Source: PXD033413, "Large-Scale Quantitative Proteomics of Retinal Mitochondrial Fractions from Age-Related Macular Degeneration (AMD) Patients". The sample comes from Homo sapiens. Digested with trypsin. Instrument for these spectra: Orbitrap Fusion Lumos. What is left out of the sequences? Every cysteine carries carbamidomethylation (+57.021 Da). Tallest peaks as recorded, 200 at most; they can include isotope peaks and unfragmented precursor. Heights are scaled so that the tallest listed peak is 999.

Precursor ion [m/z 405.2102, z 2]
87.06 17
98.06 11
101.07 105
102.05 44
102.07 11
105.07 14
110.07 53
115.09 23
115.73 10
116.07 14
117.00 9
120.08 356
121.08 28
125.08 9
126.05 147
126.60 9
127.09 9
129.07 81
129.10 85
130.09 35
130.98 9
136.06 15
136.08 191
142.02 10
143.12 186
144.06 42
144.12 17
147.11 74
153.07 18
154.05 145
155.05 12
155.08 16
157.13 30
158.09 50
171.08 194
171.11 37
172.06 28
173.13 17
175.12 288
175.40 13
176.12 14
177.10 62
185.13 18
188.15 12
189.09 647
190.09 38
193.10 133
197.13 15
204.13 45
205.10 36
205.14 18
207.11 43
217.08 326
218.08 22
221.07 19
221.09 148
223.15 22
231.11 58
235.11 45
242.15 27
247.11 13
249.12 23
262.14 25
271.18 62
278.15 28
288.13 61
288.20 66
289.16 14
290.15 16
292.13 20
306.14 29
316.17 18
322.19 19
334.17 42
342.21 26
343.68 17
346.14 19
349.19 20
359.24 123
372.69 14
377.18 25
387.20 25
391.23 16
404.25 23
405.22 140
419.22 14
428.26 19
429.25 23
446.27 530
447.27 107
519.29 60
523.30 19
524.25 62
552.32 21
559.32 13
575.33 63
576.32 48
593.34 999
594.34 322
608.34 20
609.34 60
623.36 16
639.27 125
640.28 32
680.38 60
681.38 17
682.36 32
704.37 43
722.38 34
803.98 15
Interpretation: SEFSALR
Assignment confidence: high, 99%
PTMs: none; Theoretical neutral mass: 808.4079 Da; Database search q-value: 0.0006; From protein: Mitochondrial calcium uniporter regulator 1 (MCUR1, Q96AQ8); Species: Homo sapiens; Precursor neutral mass: 808.406 Da; Order not shown by the fragments: none
Annotated peaks: 175.12 y1; 288.20 y2; 359.24 y3; 446.27 y4; 593.34 y5; 722.38 y6; 217.08 b2; 158.09 y1-NH3; 271.18 y2-NH3; 342.21 y3-NH3; 428.26 y4-H2O; 429.25 y4-NH3; 575.33 y5-H2O; 576.32 y5-NH3; 704.37 y6-H2O; 346.14 b3-H2O; 189.09 a2; 157.13 int AL-CO; 185.13 int AL; 207.11 int FS-CO; 235.11 int FS; 288.13 int FSA-H2O; 306.14 int FSA; 102.05 E immonium; 120.08 F immonium; 121.08 F immonium iso1; 176.12 y1 iso1; 190.09 a2 iso1; 218.08 b2 iso1; 447.27 y4 iso1; 594.34 y5 iso1